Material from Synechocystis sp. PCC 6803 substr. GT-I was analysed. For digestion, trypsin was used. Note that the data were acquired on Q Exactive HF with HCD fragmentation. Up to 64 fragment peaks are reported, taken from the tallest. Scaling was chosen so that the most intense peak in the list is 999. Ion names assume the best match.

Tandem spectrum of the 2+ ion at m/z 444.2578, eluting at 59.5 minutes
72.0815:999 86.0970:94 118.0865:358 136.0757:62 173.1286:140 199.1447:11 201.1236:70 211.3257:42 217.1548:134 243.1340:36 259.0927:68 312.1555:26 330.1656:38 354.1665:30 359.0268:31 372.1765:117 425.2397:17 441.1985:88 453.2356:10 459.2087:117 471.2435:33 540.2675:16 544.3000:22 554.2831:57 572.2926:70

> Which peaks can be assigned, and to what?
- 118.09: y1 +V
- 217.15: y2 +V
- 201.12: b2 +SI
- 330.17: b3 +E
- 459.21: b4 +E
- 572.29: b5 +L
- 199.14: y2-H2O
- 312.16: b3-H2O
- 441.20: b4-H2O
- 554.28: b5-H2O
- 173.13: a2
- 544.30: a5
- 243.13: internal IE
- 259.09: internal EE
- 354.17: internal IEE-H2O
- 372.18: internal IEE
- 471.24: internal EELV
- 72.08: V immonium
- 86.10: L/I immonium

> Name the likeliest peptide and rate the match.
SIEELVVV
Est. probability: 0.99
Close rivals: none in contention